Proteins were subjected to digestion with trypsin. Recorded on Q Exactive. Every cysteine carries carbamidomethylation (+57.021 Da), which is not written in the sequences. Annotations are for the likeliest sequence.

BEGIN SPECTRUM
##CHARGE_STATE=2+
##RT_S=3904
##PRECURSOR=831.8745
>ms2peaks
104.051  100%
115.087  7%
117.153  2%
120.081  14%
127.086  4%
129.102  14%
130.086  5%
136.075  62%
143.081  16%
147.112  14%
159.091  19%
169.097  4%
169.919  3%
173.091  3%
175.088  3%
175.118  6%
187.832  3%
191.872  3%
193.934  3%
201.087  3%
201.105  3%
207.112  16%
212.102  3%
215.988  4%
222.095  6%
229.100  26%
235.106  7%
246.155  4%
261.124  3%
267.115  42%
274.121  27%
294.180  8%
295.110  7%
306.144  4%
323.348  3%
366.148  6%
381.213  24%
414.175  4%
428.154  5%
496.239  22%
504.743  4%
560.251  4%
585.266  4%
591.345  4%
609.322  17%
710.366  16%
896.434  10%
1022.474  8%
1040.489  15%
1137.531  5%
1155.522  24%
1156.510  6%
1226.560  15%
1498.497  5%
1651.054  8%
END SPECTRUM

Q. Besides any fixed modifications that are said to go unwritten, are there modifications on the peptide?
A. The answer is no.

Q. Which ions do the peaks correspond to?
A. 104.051 is Imm-M, 115.087 is a2, 120.081 is Imm-F, 129.102 is y1-18, 130.086 is y1-17, 136.075 is Imm-Y, 143.081 is b2, 147.112 is y1, 159.091 is Imm-W, 207.112 is internal YA-28, 235.106 is internal YA, 267.115 is internal MY-28, 274.121 is b3, 294.180 is y2, 295.110 is internal MY, 366.148 is internal AMY, 381.213 is y3, 496.239 is y4, 609.322 is y5, 710.366 is y6, 896.434 is y7, 1040.489 is y9, 1137.531 is y10-18, 1155.522 is y10, 1226.560 is y11

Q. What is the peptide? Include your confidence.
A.
1. AAMYADGSWTLDSFK: 99%